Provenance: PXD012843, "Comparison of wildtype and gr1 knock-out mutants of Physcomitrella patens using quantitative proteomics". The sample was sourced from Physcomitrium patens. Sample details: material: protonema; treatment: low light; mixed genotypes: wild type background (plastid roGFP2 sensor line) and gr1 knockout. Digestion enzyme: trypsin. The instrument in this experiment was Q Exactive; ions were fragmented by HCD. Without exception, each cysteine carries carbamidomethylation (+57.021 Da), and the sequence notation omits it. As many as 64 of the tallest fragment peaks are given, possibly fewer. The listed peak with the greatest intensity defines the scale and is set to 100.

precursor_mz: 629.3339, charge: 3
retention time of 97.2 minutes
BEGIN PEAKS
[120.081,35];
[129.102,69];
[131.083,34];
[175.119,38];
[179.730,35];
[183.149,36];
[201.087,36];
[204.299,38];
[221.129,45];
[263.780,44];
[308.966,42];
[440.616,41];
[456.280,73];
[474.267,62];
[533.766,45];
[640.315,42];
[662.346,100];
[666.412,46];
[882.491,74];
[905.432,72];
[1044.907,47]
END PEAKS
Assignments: 662.346 y6 | 882.491 b8 | 456.280 b4 | 905.432 y8 | 474.267 y4 | 666.412 b6 | 175.119 y1
Potential peptides:
1) KVEVPISEVNESTPTTR, probability 90%
PTMs: none; Elemental formula: C80H136N22O30; Calculated mass: 1884.9793 Da; Error: +0.3 ppm; Matched intensity: 44%; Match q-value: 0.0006; From protein: Agenet domain-containing protein (LOC112273075, A0A7I4BYR5); Taxon: Physcomitrium patens; Observed mass: 1884.980 Da; Stretches of unproven order: K1-V4, P5-I6, S7-E8, N10-E11, S12-T13, P14-T16